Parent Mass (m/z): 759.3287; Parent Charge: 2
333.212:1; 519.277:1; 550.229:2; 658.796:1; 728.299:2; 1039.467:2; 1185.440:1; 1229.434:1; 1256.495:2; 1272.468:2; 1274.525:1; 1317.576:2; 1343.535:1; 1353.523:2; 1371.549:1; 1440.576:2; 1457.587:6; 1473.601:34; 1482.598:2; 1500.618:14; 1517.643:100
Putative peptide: SNNYATYYADSVK with a sodium ion in place of a proton (+21.982 Da) (unlocalised), probability 40%
Assignments:
333.212:1 (y3); 519.277:1 (n/a); 550.229:2 (b5); 658.796:1 (y11^2); 728.299:2 (n/a); 1039.467:2 (y9); 1185.440:1 (b10); 1229.434:1 (n/a); 1256.495:2 (n/a); 1272.468:2 (b11); 1274.525:1 (n/a); 1317.576:2 (n/a); 1343.535:1 (n/a); 1353.523:2 (b12-H2O); 1371.549:1 (b12); 1440.576:2 (n/a); 1457.587:6 (n/a); 1473.601:34 (n/a); 1482.598:2 (n/a); 1500.618:14 (n/a); 1517.643:100 (precursor)

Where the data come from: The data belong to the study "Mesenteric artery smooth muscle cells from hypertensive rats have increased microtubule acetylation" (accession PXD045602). Species: Rattus norvegicus. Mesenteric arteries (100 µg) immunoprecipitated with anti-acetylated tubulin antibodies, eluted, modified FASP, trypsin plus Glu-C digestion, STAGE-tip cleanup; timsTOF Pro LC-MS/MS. Conditions of this sample: material: mesenteric artery; extract: anti-acetylated tubulin immunoprecipitation, trypsin and Glu-C digest. Protease used: trypsin. The peptides were measured on timsTOF Pro. Multiply charged fragments may be listed at their singly charged m/z, since the data were charge-deconvoluted.